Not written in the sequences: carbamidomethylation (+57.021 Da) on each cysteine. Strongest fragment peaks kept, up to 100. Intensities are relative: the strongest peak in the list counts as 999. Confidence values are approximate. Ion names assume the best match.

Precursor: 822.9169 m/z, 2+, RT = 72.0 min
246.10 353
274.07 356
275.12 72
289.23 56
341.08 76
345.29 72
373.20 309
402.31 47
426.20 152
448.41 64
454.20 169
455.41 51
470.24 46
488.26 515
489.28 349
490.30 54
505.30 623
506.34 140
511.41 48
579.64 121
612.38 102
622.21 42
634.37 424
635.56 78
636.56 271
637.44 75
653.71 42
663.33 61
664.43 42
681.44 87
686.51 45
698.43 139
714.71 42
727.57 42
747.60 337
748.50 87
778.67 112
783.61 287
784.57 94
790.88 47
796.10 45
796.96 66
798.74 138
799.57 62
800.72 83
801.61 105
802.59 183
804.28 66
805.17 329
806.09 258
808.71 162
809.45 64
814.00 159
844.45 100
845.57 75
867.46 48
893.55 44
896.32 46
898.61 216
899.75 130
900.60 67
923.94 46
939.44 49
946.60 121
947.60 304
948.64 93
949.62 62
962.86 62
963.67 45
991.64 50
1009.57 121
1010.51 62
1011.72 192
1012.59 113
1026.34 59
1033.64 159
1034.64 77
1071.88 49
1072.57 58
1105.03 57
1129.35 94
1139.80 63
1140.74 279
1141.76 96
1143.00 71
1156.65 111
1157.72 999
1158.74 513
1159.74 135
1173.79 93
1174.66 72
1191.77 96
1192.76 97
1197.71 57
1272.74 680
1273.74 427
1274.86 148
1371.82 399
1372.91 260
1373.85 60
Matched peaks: y(10) = 1157.72, y(11) = 1272.74, y(4) = 505.30, b(4) = 488.26, y(10) isotope = 1158.74, y(11) isotope = 1273.74, y(5) = 634.37, y(12) = 1371.82, b(2) = 274.07, a(2) = 246.10, y(6) = 747.60, b(3) = 373.20, y(8) = 947.60, b(10) = 1140.74, y(12) isotope = 1372.91, b(8) = 898.61, b(9) = 1011.72, precursor-H2O++ = 814.00, y(4) isotope = 506.34, b(6) = 698.43, b(8) isotope = 899.75, y(10)++ = 579.64, b(9) isotope = 1012.59, b(10) isotope = 1141.76, y(8) isotope = 948.64, y(6) isotope = 748.50, y(5) isotope = 635.56, a(3) = 345.29, y(3) = 448.41, b(7)-H2O = 809.45, y(10)-H2O = 1139.80, b(11) = 1197.71, b(4)-H2O = 470.24, y(12)++ = 686.51
Call: CIVDPLEALEGCLR
Probability correct: 0.90
Competing matches: nothing close
Formula: C69H117N19O23S2; Calculated mass: 1643.8011 Da; Share of listed intensity explained: 58%; Protein match: Methyltransferase type 11 domain-containing protein (Tb09.211.4450, Q38D66); Protein positions: 307-320; Protein's organism: Trypanosoma brucei

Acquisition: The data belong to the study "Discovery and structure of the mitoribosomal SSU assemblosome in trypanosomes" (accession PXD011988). The sample was taken from Trypanosoma brucei brucei TREU927. Affinity-purified small subunit assembly intermediate of the Trypanosoma brucei mitochondrial ribosome was analysed by LC-MS/MS to inventory mitoribosomal proteins and maturation factors. The inventory supported a cryo-EM structure. No comparison groups are designed. Experimental condition: strain: TREU927; material: affinity-purified mitoribosomal small subunit assembly intermediate. Proteins were digested with trypsin. Run on LTQ Orbitrap Elite. Expect fragment mass errors of up to 0.5 m/z.